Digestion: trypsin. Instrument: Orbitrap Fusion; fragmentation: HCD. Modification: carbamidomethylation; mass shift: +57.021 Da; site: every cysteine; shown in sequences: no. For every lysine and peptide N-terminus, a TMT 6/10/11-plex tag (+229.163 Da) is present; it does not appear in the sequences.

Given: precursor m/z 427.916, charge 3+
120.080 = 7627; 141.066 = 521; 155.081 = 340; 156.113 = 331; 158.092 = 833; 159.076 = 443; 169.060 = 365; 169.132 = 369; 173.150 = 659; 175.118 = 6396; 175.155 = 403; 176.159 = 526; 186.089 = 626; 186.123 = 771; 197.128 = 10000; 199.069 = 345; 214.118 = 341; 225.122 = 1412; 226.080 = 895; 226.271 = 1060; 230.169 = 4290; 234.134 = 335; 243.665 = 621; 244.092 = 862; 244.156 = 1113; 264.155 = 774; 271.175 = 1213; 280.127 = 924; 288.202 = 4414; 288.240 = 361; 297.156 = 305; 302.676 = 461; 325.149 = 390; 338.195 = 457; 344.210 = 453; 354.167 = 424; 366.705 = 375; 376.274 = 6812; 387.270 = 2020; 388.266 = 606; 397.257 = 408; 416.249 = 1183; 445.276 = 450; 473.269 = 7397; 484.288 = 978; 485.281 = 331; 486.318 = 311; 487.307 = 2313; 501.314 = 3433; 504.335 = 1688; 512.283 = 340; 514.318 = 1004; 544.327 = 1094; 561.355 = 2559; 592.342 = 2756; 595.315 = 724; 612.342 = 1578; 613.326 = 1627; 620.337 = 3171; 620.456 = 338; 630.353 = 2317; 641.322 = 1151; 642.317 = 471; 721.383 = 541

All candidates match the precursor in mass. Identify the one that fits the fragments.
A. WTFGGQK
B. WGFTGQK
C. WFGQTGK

Option B. Tally of matched b and y ions: 5 for A, 7 for B and 3 for C.

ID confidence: 0.98
Interpreted peaks: y1 = 376.274, y2 = 504.335, y3 = 561.355, b1 = 416.249, b2 = 473.269, b3 = 620.337, b4 = 721.383, y2-NH3 = 487.307, y2-NH3^2 = 244.156, y3-NH3 = 544.327, a2 = 445.276, a3 = 592.342, imm. F = 120.080, cleaved tag = 230.169